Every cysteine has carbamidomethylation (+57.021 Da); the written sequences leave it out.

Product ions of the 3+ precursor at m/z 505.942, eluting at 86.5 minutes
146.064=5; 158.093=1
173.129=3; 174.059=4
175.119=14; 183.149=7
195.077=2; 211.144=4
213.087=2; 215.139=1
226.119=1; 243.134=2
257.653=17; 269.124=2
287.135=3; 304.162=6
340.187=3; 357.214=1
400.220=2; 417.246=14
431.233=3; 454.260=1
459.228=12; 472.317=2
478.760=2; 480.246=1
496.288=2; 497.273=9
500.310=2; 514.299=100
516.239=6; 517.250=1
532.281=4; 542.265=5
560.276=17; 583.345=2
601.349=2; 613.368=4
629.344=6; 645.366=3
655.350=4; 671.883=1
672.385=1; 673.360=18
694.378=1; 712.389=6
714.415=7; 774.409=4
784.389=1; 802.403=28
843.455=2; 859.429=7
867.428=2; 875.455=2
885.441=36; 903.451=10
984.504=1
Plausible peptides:
  MEK(but)TLETVPLER: leaning
Neutral mass: 1514.804 Da
Peak identities: y(1)-NH3 (158.093); y(1) (175.119); int PL-CO (183.149); int PL (211.144); int TL (215.139); int LE (243.134); y(4)²⁺ (257.653); y(2)-NH3 (287.135); y(2) (304.162); int PLE (340.187); y(3)-NH3 (400.220); y(3) (417.246); a(3) (431.233); b(3) (459.228); y(4)-H2O (496.288); y(4)-NH3 (497.273); y(4) (514.299); a(4) (532.281); b(4)-H2O (542.265); b(4) (560.276); y(5) (613.368); a(5) (645.366); b(5)-H2O (655.350); b(5) (673.360); y(6) (714.415); a(6) (774.409); b(6)-H2O (784.389); b(6) (802.403); y(7) (843.455); a(7) (875.455); b(7)-H2O (885.441); b(7) (903.451); b(8)-H2O (984.504)

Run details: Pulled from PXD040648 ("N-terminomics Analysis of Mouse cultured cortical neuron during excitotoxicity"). organism=Mus musculus. The sample: strain: C57BL/6; material: primary cortical neurons (embryonic, 7 days in vitro); medium: neurobasal medium with B27; extract: N-terminal peptide enrichment (TAILS); fraction: fraction 1. The peptides result from digestion with trypsin. MS2 spectra: HCD, acquired on LTQ Orbitrap.